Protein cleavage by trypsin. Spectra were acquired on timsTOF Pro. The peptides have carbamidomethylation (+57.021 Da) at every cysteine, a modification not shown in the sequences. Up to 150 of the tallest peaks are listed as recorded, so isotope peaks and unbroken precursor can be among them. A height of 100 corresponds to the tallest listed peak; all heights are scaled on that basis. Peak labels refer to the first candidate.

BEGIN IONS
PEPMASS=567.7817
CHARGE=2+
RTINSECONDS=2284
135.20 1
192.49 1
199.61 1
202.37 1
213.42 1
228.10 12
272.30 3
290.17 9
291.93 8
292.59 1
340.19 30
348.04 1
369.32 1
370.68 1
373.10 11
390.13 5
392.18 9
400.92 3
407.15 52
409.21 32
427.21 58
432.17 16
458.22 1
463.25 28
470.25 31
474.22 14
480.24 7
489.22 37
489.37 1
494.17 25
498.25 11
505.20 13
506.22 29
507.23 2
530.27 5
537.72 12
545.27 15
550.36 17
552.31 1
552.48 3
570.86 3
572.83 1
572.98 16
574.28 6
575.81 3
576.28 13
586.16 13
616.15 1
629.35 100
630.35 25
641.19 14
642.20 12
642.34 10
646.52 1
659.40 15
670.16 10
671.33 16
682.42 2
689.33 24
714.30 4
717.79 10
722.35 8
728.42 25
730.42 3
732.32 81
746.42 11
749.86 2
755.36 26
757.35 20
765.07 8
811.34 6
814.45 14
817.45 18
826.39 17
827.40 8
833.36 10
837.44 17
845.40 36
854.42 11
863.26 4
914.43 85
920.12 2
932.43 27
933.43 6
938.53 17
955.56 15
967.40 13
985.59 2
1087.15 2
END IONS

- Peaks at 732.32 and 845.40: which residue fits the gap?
  The residue matching the gap of 113.08 is leucine or isoleucine (L/I), residue mass 113.08.

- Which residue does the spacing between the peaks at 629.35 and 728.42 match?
  They sit 99.07 apart, and that matches valine (V) (residue mass 99.07).

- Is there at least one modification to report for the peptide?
  Modifications to report: none.

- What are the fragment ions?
  290.17 (y3 +SAL), 629.35 (y6 +PEI), 728.42 (y7 +V), 407.15 (b3 +DQY), 506.22 (b4 +V), 732.32 (b6 +PE), 845.40 (b7 +I), 932.43 (b8 +S), 390.13 (b3-NH3), 714.30 (b6-H2O), 914.43 (b8-H2O), 427.21 (PEIS internal), 498.25 (PEISA internal), 507.23 (b4 M+1), 630.35 (y6 M+1)

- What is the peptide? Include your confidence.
  #1 DQYVPEISAL (strong)

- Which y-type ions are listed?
  y3, y6 and y7.

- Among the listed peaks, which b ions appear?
  b3, b4, b6, b7 and b8.